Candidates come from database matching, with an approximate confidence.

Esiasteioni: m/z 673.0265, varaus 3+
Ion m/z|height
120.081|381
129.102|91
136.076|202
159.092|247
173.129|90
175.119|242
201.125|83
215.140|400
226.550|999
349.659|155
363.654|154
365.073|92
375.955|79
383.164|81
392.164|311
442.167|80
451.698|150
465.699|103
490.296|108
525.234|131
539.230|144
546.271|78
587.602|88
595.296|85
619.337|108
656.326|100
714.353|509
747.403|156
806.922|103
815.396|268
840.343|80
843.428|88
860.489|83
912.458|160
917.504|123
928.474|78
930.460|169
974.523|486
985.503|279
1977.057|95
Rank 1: GRSTQELASIGGLQELTTR
Reliability: 0.99
Modified residues: none
Molecular formula: C83H145N27O31
Calculated mass: 2016.0600 Da
Bond coverage: 9 of 18
Measured neutral mass: 2016.058 Da
Fragment assignments: 175.119 (y1) | 490.296 (y4) | 619.337 (y5) | 747.403 (y6) | 860.489 (y7) | 917.504 (y8) | 974.523 (y9) | 843.428 (b8) | 930.460 (b9) | 912.458 (b9-H2O)

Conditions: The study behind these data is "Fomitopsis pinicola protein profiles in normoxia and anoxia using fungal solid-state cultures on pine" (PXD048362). Sampled organism(s): Fomitopsis pinicola. Enzyme used for proteolysis: trypsin. The instrument used was Orbitrap Exploris 480.